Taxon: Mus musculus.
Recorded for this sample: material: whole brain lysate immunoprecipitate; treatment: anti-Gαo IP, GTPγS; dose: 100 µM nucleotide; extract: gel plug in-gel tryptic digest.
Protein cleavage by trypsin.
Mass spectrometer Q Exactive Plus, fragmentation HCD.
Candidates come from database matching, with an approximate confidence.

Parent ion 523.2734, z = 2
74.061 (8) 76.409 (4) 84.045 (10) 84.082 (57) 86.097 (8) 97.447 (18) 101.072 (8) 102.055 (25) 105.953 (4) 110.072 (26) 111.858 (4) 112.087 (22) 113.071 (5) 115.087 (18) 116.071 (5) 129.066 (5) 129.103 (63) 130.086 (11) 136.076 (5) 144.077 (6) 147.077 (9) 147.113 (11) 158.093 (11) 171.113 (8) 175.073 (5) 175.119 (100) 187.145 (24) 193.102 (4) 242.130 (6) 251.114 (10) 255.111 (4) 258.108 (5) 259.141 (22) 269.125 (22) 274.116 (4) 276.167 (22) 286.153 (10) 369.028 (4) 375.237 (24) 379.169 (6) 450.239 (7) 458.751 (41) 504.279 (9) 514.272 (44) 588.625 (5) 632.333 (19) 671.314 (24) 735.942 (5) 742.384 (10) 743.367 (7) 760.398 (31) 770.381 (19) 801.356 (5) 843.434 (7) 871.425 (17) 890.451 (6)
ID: ERQQEVTR - 0.99
PTMs: none | Elemental formula: C41H72N16O16 | Monoisotopic mass: 1044.5312 Da | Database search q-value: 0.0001 | Residues whose order the peaks leave open: none
What each peak is: 74.061 is immonium T | 84.045 is immonium E-H2O | 101.072 is immonium Q | 102.055 is a1+ | 112.087 is immonium R-NH3 | 158.093 is y1-NH3+ | 175.119 is y1+ | 258.108 is int QE | 259.141 is y2-NH3+ | 269.125 is b2-NH3+ | 276.167 is y2+ | 286.153 is b2+ | 375.237 is y3+ | 450.239 is y7-NH3++ | 458.751 is y7++ | 504.279 is y4+ | 514.272 is prec-H2O++ | 632.333 is y5+ | 671.314 is b5+ | 742.384 is y6-H2O+ | 743.367 is y6-NH3+ | 760.398 is y6+ | 770.381 is b6+ | 843.434 is a7+ | 871.425 is b7+